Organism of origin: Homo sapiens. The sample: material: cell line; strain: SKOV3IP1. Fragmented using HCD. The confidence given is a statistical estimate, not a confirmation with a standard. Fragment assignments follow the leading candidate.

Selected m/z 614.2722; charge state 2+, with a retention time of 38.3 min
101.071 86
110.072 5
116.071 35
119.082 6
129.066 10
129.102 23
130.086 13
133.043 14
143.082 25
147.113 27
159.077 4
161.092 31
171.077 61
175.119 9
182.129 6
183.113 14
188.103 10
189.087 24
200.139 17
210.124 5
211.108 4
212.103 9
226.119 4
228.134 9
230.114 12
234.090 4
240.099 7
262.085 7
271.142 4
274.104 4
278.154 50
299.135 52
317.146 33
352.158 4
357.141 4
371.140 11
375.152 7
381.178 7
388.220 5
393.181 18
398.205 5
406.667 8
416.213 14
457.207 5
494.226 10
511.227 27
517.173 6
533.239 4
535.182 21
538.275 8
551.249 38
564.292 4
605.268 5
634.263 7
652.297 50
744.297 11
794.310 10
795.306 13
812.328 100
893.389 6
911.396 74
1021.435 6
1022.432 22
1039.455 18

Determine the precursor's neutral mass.
The expression (m/z − 1.00728) × 2 evaluates to 1226.530 Da.

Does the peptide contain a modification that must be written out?
Yes. On the peptide: carbamidomethylation on C5.

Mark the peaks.
immonium Q 101.071, y1-H2O 129.102, y1-NH3 130.086, immonium C(cam) 133.043, y1 147.113, int. TG 159.077, a2 161.092, b2-H2O 171.077, b2 189.087, int. QV-CO 200.139, int. TQ-H2O 212.103, int. QV 228.134, int. TQ 230.114, int. C(+57.02)T-CO 234.090, int. C(+57.02)T 262.085, int. GTD 274.104, y2 278.154, b3-H2O 299.135, b3 317.146, int. TGTD 375.152, a4 388.220, y3 393.181, b4-H2O 398.205, y7 2+ 406.667, b4 416.213, y4 494.226, y9-H2O 2+ 511.227, y5-H2O 533.239, y5 551.249, precursor-H2O 2+ 605.268, y6 652.297, y7-H2O 794.310, y7-NH3 795.306, y7 812.328, y8-H2O 893.389, y8 911.396, y9-NH3 1022.432, y9 1039.455

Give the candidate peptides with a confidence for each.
{"STQVC(+57.02)TGTDMK": "99%"}

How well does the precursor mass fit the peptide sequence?
Error +2.2 ppm vs. calculated m/z 614.2708.

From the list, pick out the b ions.
b2, b3 and b4.